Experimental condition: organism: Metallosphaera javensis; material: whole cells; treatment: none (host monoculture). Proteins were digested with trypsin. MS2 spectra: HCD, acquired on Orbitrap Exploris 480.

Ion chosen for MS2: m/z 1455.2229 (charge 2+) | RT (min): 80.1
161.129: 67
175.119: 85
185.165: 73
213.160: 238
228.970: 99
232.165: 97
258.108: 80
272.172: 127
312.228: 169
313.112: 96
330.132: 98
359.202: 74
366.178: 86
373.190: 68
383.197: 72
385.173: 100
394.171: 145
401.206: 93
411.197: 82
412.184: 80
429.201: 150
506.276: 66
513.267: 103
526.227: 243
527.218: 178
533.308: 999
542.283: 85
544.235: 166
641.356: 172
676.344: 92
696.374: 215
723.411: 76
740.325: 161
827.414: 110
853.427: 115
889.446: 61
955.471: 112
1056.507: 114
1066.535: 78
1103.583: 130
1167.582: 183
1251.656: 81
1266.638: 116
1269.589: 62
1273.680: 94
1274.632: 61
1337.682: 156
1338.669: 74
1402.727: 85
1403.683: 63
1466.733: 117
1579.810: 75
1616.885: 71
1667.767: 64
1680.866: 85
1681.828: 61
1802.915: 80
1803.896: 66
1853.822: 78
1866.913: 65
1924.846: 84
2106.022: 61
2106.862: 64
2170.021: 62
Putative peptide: VLVVDDVSDTGETLEAVTNVISM(+15.99)FSPR - 0.99
Molecular formula: C125H205N31O46S | Intensity explained: 39% | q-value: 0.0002 | Residues whose order the peaks leave open: V1-L2, V4-D6, S8-T10, G11-E12, N19-V20, S22-M23
Assigned peaks:
y1: 175.119
a2: 185.165
b2: 213.160
y2: 272.172
b3: 312.228
internal VDD: 330.132
y3: 359.202
internal GETL: 401.206
internal VVDD: 429.201
y4: 506.276
b6: 641.356
y6-CH4SO: 676.344
y6: 740.325
y7: 853.427
y9: 1066.535
y10-CH4SO: 1103.583
y10: 1167.582
y11: 1266.638
y12: 1337.682
y13-CH4SO: 1402.727
y13: 1466.733
y14: 1579.810
y15: 1680.866
y17: 1866.913
y20-CH4SO: 2106.022
y20: 2170.021